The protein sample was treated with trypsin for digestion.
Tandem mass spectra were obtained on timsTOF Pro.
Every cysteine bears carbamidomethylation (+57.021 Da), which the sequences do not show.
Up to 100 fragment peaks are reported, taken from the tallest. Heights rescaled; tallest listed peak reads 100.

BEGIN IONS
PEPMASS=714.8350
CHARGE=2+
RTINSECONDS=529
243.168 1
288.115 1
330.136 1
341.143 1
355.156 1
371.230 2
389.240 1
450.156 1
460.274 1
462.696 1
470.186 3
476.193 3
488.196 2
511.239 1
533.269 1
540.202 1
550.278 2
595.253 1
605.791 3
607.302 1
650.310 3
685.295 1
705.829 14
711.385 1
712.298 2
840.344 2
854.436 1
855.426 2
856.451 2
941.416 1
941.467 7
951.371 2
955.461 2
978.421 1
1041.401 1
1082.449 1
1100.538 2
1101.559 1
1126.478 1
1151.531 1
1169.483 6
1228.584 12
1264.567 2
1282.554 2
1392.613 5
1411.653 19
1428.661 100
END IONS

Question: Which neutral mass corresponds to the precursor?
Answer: 1427.655 Da, found by subtracting 1.00728 from the m/z and multiplying the difference by 2.

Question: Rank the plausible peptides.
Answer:
  EAEGTSHQEAELK [99%]

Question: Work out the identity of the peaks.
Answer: 389.24 [y3]; 460.27 [y4]; 854.44 [y7]; 941.47 [y8]; 550.28 [y10^2]; 1228.58 [y11]; 650.31 [y12^2]; 488.20 [b5]; 712.30 [b7]; 840.34 [b8]; 1169.48 [b11]; 1282.55 [b12]; 243.17 [y2-NH3]; 371.23 [y3-H2O]; 605.79 [y11-H2O^2]; 470.19 [b5-H2O]; 951.37 [b9-H2O]; 476.19 [b9-H2O^2]; 1264.57 [b12-H2O]; 705.83 [parent-H2O^2]; 1428.66 [parent]

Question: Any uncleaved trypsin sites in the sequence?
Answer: No missed cleavages.

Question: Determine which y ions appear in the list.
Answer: y3, y4, y7, y8, y10, y11 and y12.

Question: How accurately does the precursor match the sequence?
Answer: The theoretical m/z is 714.8337, which gives an error of +1.8 ppm.